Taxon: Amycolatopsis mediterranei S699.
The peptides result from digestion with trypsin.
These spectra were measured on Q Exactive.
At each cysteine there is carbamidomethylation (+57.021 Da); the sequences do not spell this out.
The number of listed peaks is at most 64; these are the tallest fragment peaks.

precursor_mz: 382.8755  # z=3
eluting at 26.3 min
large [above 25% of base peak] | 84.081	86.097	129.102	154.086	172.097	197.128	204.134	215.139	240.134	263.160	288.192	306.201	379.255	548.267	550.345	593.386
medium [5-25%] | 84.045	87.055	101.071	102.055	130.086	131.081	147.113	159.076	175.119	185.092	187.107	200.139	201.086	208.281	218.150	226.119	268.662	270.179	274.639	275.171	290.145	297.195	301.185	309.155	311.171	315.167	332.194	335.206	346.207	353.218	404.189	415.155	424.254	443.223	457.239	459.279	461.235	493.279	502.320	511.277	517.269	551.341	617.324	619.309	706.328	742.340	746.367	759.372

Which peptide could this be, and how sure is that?
QKIASASENAK
Conf.: 99%
Lower-ranked matches: n/a

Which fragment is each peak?
E-H2O immonium 84.045, K-NH3 immonium 84.081, L/I immonium 86.097, N immonium 87.055, a1 101.071, E immonium 102.055, y1-H2O 129.102, y1-NH3 130.086, y1 147.113, y2-H2O 200.139, y2 218.150, b2-NH3 240.134, y5^2 274.639, y3-NH3 315.167, y3 332.194, b3-NH3 353.218, b4-NH3 424.254, y4-H2O 443.223, y4 461.235, y5 548.267, y6 619.309, y7 706.328, y8-H2O 759.372